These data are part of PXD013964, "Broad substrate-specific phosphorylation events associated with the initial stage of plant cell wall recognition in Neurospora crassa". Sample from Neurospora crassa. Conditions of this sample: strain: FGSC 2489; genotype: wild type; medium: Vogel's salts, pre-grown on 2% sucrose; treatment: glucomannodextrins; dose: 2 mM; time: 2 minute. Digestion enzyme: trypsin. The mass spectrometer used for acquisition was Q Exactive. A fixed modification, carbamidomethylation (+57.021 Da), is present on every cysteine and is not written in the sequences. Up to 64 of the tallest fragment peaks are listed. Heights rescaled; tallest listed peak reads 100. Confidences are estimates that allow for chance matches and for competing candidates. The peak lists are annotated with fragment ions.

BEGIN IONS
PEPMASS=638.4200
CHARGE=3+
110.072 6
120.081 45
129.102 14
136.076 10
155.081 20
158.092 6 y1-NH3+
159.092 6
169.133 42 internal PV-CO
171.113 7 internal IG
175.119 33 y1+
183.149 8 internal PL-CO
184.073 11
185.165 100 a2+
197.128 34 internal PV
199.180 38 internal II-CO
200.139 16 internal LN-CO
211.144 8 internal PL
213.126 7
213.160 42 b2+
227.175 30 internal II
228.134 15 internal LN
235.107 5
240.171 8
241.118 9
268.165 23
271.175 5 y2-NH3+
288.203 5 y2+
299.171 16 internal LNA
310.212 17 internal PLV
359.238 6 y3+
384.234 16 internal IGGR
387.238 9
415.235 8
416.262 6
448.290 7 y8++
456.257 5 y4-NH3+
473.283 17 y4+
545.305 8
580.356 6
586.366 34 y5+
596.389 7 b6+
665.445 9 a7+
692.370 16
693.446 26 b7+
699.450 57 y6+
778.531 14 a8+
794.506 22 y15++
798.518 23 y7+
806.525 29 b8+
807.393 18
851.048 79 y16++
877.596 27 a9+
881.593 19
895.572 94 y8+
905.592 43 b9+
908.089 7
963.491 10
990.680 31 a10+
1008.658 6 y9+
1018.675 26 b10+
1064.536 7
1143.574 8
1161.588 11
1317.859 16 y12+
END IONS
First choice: VIIGGRPLVIPVILNALR
Confidence: confident, 99%
Mods: none
Elemental formula: C90H161N25O20
Precursor error: +1.7 ppm
Matched intensity: 77%
Bond coverage: 14 of 17
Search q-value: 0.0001
Source protein: Proteasome activator subunit 4 (NCU05620, V5IN29)
Protein positions: 1115-1132
Taxon: Neurospora crassa
Precursor neutral mass: 1912.238 Da